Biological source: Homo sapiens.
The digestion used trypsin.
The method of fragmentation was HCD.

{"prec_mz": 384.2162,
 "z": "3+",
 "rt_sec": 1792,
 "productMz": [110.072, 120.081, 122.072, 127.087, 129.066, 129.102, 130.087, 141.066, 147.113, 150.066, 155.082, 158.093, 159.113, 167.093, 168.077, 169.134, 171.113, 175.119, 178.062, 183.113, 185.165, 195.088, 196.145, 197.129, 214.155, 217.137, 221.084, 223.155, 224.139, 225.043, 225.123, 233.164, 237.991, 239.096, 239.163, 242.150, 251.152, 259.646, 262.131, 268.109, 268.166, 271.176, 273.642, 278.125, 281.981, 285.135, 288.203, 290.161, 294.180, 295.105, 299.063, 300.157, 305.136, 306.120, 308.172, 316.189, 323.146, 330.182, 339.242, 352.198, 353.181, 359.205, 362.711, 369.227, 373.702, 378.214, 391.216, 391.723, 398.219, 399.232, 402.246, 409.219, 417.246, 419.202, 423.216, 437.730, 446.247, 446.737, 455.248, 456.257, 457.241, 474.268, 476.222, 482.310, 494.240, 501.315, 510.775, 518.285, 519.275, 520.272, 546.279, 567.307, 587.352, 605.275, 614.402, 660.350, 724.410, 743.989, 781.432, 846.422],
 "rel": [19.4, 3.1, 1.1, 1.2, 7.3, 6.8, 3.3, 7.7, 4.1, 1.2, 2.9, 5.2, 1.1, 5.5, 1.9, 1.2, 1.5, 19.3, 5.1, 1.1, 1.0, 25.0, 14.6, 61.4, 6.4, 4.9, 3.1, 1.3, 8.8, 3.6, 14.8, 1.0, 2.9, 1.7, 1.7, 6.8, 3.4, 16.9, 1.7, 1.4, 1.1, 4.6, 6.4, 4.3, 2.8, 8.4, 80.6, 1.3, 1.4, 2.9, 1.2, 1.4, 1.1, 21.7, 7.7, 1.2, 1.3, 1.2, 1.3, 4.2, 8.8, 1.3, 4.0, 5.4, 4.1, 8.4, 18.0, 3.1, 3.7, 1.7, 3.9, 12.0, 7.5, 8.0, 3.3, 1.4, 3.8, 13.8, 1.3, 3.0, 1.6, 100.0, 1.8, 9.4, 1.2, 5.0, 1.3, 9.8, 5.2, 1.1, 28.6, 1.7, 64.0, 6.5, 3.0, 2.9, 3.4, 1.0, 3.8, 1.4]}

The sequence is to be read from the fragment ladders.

Precursor record: m/z 384.2162 | charge 3+ | neutral mass 1149.627 Da.

y series (read from the C-terminus; start 19.018, water plus a proton):
y1 175.119: +156.101 = R
y2 288.203: +113.084 = L/I
y3 417.246: +129.043 = E
y4 474.268: +57.022 = G
y5 587.352: +113.084 = L/I
y6 724.410: +137.058 = H
y7 781.432: +57.022 = G
MH+ exceeds the last y ion by 369.20, corresponding to residues left unassigned

The steps fix <369.20>GHLGELR, where a mass stands for residues that they leave open. L is written for L/I.

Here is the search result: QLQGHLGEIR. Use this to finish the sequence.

The gap of 369.20 is QLQ, calculated 369.201.
The whole peptide comes to 1149.625 Da, against 1149.627 measured.

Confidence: 99%
Ion assignments: 110.072: imm H | 158.093: y1-NH3 | 167.093: internal-GH-CO | 171.113: internal-LG | 175.119: y1 | 195.088: internal-GH | 214.155: a2 | 223.155: internal-HL-CO | 224.139: b2-H2O | 225.123: b2-NH3 | 242.150: b2 | 251.152: internal-HL | 271.176: y2-NH3 | 273.642: b5-H2O^2+ | 288.203: y2 | 294.180: y5^2+ | 300.157: internal-LGE | 308.172: internal-GHL | 323.146: internal-QGH | 330.182: b6-H2O^2+ | 352.198: b3-H2O | 353.181: b3-NH3 | 362.711: y6^2+ | 378.214: p-H2O^3+ | 391.216: y7^2+ | 399.232: y3-H2O | 409.219: b4-H2O | 417.246: y3 | 423.216: b8-H2O^2+ | 446.247: y8-H2O^2+ | 446.737: y8-NH3^2+ | 455.248: y8^2+ | 456.257: y4-H2O | 457.241: y4-NH3 | 474.268: y4 | 546.279: b5-H2O | 587.352: y5 | 660.350: b6-NH3 | 724.410: y6 | 781.432: y7